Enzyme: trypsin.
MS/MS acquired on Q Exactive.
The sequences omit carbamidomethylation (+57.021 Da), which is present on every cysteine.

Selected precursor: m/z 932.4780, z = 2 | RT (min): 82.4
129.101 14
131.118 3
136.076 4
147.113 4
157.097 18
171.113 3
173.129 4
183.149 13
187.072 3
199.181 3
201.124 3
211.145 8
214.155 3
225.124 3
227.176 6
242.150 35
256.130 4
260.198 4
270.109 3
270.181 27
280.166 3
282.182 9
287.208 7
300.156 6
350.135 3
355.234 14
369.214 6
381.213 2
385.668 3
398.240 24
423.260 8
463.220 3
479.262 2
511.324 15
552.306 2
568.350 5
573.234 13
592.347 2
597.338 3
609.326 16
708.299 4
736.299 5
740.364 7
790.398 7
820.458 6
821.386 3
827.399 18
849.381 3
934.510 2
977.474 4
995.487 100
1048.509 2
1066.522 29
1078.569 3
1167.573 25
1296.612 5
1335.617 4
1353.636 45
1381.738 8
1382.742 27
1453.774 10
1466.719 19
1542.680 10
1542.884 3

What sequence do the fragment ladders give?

With m/z 932.4780 and charge 2+, the precursor has a neutral mass of 1862.941 Da.

y series, C-terminal end first, starting from the mass of water plus a proton (19.018):
y1 147.113: +128.095 = K
y2 260.198: +113.085 = L/I
y3 423.260: +163.062 = Y
y4 552.306: +129.046 = E
y5 609.326: +57.020 = G
y6 740.364: +131.038 = M
y7 827.399: +87.035 = S
y9 995.487: +168.088 = possibly A + P
y10 1066.522: +71.035 = A
y11 1167.573: +101.051 = T
y12 1296.612: +129.039 = E
y13 1353.636: +57.024 = G
y14 1466.719: +113.083 = L/I
Remainder from the last y ion to MH+: 397.23 = a gap that this step does not resolve

b ions read from the N-terminal end; the starting point is a proton (1.007):
b(n) 157.097: +156.090 = possibly R, or G + V
b(n) 270.181: +113.084 = L/I
b(n) 398.240: +128.059 = Q
b(n) 511.324: +113.084 = L/I
b(n) 568.350: +57.026 = G

Result: <156.090>LQLGETA<168.088>SMGEYLK, incomplete where a mass is shown. Leu and Ile weigh the same, so both are written L.

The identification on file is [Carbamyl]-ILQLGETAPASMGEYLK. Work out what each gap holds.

156.090: [Carbamyl]-I, 156.090 by calculation
168.088: PA, 168.090 by calculation
The peptide's calculated mass is 1862.945 Da.

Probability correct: 85%
Fragment matches: y9 (995.487), y13 (1353.636), internal LQ (242.150), y10 (1066.522), b2 (270.181), y11 (1167.573), b3 (398.240), y14 (1466.719), y7 (827.399), b1 (157.097), y5 (609.326), b4 (511.324), a1 (129.101), internal LQL (355.234), internal PASMGE (573.234), y3 (423.260), y6 (740.364), internal LGE (300.156), b5 (568.350), y12 (1296.612), y9-H2O (977.474), y2 (260.198), y1 (147.113), Imm-Y (136.076), y13-H2O (1335.617), internal PAS (256.130), internal GE (187.072), internal GEY (350.135), internal GEYL (463.220), internal LG (171.113), internal LQ-CO (214.155), b3-NH3 (381.213), y4 (552.306), y10-H2O (1048.509)